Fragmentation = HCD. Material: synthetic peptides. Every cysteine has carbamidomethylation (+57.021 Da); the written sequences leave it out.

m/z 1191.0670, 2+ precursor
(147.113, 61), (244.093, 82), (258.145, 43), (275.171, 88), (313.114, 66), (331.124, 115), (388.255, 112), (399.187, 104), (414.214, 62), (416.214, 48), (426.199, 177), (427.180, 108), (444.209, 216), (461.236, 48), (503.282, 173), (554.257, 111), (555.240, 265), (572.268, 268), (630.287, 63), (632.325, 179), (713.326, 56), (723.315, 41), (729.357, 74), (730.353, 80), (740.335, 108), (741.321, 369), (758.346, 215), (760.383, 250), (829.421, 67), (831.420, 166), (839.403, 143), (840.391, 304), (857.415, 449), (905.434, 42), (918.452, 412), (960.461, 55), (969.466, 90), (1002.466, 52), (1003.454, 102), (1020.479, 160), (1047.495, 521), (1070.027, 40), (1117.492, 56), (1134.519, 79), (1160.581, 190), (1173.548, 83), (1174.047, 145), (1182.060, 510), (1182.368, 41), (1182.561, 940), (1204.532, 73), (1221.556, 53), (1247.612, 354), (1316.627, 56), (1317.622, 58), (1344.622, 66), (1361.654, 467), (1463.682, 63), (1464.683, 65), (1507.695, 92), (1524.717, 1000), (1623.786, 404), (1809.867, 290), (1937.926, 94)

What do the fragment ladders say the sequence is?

The precursor appears at m/z 1191.0670 with charge 2+; its neutral mass is 2380.119 Da.

y series read C-terminus first; origin at water plus a proton (19.018):
y1 147.113: +128.095 = K
y2 275.171: +128.058 = Q
y3 388.255: +113.084 = L/I
y4 503.282: +115.027 = D
y5 632.325: +129.043 = E
y6 760.383: +128.058 = Q
y7 831.420: +71.037 = A
y8 918.452: +87.032 = S
y9 1047.495: +129.043 = E
y10 1160.581: +113.086 = L/I
y11 1247.612: +87.031 = S
y12 1361.654: +114.042 = N
y13 1524.717: +163.063 = Y
y14 1623.786: +99.069 = V
y15 1809.867: +186.081 = W
y16 1937.926: +128.059 = Q
Last y -> MH+ (whole peptide): 443.20 = residues left unassigned

For the b series, read from the N-terminus and start from a proton (1.007):
b2 244.093: +243.086 = perhaps D + Q, or E + N, or G + W (order unknown)
b3 331.124: +87.031 = S
b4 444.209: +113.085 = L/I
b5 572.268: +128.059 = Q
b6 758.346: +186.078 = W
b7 857.415: +99.069 = V
b8 1020.479: +163.064 = Y
b9 1134.519: +114.040 = N
b10 1221.556: +87.037 = S
b12 1463.682: +242.126 = perhaps E + L/I, or K + N (order unknown)

That gives [243.086 Da]SLQWVYNSLESAQEDLQK; these steps do not settle the rest. Each L may be isoleucine.

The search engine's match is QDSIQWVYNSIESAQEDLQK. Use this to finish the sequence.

The gap of 243.086 is QD, calculated 243.086.
Whole peptide: calculated 2380.118 Da, measured 2380.119.

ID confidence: 0.99
Interpreted peaks: 1524.717 is y(13); 1182.561 is precursor-17^2; 1047.495 is y(9); 1182.060 is precursor-18^2; 1361.654 is y(12); 857.415 is b(7); 918.452 is y(8); 1623.786 is y(14); 741.321 is b(6)-17; 1247.612 is y(11); 840.391 is b(7)-17; 1809.867 is y(15); 572.268 is b(5); 555.240 is b(5)-17; 760.383 is y(6); 444.209 is b(4); 758.346 is b(6); 1160.581 is y(10); 632.325 is y(5); 426.199 is b(4)-18; 503.282 is y(4); 831.420 is y(7); 1020.479 is b(8); 839.403 is b(7)-18; 331.124 is b(3); 388.255 is y(3); 554.257 is b(5)-18; 740.335 is b(6)-18; 427.180 is b(4)-17; 1003.454 is b(8)-17; 1937.926 is y(16); 1507.695 is y(13)-17; 969.466 is y(16)^2; 275.171 is y(2); 244.093 is b(2); 730.353 is a(6); 1134.519 is b(9); 1204.532 is b(10)-17; 829.421 is a(7); 313.114 is b(3)-18; 1344.622 is y(12)-17; 1464.683 is b(12)+i; 1463.682 is b(12); 414.214 is int. QWV; 147.113 is y(1); 1317.622 is b(11)-17; 1316.627 is b(11)-18; 1117.492 is b(9)-17; 960.461 is y(16)-18^2; 1221.556 is b(10); 1002.466 is b(8)-18; 416.214 is a(4); 258.145 is y(2)-17; 905.434 is y(15)^2